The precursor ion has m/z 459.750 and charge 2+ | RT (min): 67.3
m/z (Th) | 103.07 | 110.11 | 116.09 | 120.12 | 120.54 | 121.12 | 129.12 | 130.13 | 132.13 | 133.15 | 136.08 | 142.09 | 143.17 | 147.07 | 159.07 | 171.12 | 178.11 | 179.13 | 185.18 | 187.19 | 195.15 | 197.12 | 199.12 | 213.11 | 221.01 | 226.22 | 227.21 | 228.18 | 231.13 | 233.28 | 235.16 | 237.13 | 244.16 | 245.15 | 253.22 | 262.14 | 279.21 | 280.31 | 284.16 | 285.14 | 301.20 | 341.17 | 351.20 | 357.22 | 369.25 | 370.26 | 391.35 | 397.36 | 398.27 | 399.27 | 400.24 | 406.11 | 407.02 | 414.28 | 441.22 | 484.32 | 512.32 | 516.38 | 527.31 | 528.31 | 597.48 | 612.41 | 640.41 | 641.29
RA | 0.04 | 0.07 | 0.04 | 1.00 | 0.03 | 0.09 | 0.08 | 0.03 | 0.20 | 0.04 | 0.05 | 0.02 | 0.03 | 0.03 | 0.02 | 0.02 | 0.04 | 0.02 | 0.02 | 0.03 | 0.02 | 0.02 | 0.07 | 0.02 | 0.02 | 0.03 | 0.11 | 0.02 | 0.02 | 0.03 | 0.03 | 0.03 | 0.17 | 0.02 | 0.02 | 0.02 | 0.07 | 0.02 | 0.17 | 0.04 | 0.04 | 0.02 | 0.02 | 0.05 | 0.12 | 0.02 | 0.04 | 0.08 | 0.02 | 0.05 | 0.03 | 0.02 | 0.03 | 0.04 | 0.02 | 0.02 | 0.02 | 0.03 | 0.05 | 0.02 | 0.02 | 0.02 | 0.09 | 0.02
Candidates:
1) KDPEGLFL, probability 99%
Theoretical neutral mass: 917.4858 Da
Share of listed intensity explained: 47%
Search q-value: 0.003
Cleavage: one end was not made by the enzyme
Order taken from the database: K1-D2, P3-G5
Fragment ions:
* 132.13 = y1
* 279.21 = y2
* 244.16 = b2
* 527.31 = b5
* 640.41 = b6
* 226.22 = b2-H2O
* 227.21 = b2-NH3
* 120.12 = Imm-F
* 528.31 = b5+i
* 641.29 = b6+i

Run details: Digestion enzyme: trypsin. The peptide ions were fragmented by HCD. The fragment scans are low resolution (about ±0.5 m/z).